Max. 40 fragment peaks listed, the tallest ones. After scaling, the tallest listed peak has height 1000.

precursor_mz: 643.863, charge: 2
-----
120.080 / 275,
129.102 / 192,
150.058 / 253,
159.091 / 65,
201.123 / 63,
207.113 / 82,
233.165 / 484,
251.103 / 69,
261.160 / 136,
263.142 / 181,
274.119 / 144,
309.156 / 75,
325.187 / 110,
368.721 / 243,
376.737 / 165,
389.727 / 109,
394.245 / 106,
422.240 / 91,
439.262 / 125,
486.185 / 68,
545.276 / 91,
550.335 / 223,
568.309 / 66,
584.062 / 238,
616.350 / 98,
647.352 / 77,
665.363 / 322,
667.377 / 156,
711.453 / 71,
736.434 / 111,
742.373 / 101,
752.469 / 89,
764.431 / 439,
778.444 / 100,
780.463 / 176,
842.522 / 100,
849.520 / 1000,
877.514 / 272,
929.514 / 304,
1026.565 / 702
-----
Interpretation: IFPPNIKDVLM
Confidence in the match: 85%
Competing matches: none
Mods: none | Matched intensity: 43% | Backbone bonds with an ion: 4 of 10 | Observed mass: 1285.711 Da | Termini: one end was not made by the enzyme | Order not fixed by the main ion series: I1-F2, P4-V9
Ions assigned: 120.08 imm(F); 150.06 y(1); 233.17 a(2); 261.16 b(2); 263.14 y(2); 309.16 int. PPN; 325.19 int. PNI; 422.24 int. PPNI; 550.34 int. PPNIK; 568.31 int. PNIKD; 665.36 b(6)-NH3; 667.38 int. PNIKDV; 929.51 y(8); 1026.57 y(9)

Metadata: Source organism: Caenorhabditis elegans. Meiotic nuclei isolated from young adults; anti-HA immunoprecipitation of SYP-4::HA, SDS-PAGE, in-gel trypsin or chymotrypsin digestion; nanoLC C18 (HSS T3) coupled to Orbitrap Fusion Lumos, positive mode, data-dependent MS/MS; Mascot search with phospho (STY). Experimental condition: strain: syp-4::ha(ie29); gfp::cosa-1(meIs8); genotype: HA-tagged SYP-4, GFP-tagged COSA-1; material: meiotic nuclei from germline; time: young adult (48 hours after L1); medium: peptone-enriched nematode growth medium with E. coli OP50; treatment: bait: anti-HA antibody (SYP-4::HA); extract: anti-HA immunoprecipitation, in-gel digestion. The enzyme used for digestion was chymotrypsin.